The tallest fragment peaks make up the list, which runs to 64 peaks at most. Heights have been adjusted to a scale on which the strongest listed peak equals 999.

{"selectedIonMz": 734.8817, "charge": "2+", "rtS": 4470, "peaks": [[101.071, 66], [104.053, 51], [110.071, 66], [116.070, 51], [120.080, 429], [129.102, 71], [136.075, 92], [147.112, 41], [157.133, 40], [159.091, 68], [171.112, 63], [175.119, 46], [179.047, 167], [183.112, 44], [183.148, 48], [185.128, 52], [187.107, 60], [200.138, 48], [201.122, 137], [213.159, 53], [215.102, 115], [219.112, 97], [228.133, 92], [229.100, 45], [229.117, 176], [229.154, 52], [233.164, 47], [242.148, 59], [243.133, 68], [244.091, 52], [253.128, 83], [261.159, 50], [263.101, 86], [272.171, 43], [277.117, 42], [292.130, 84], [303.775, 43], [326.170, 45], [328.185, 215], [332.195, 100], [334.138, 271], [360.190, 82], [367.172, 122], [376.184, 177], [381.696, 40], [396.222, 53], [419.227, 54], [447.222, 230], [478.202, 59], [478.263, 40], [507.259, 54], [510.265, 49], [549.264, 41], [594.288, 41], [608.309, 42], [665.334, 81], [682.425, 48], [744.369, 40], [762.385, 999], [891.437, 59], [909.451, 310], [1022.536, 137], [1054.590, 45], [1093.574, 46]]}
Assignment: IDFALFPGLQGGPH (0.99)
Mods: none
Elemental formula: C70H101N17O18
Monoisotopic mass: 1467.7510 Da
Mass error: -1.5 ppm
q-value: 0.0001
From protein: Serine hydroxymethyltransferase (LOC116294984, A0A6P8HQA2)
Position in protein: 284-297
Order not shown by the fragments: I1-D2, L9-Q10, P13-H14
Explained peaks: 101.071 is imm Q, 110.071 is imm H, 120.080 is imm F, 157.133 is internal AL-28, 171.112 is internal GL, 185.128 is internal AL, 201.122 is a2, 219.112 is internal FA, 229.117 is b2, 233.164 is internal LF-28, 242.148 is internal LQ, 253.128 is y2, 261.159 is internal LF, 263.101 is internal DF, 332.195 is internal FAL, 334.138 is internal DFA, 367.172 is y4, 376.184 is b3, 381.696 is y8^2, 396.222 is internal PGLQ, 419.227 is a4, 447.222 is b4, 478.202 is y5-17, 510.265 is internal PGLQGG, 608.309 is y6, 665.334 is y7, 762.385 is y8, 909.451 is y9, 1022.536 is y10, 1093.574 is y11

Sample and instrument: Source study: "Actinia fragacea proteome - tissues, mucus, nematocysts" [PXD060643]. Sample species: Actinia fragacea. The protease here was trypsin. Mass spectrometer: Q Exactive HF. Fragmentation method: HCD.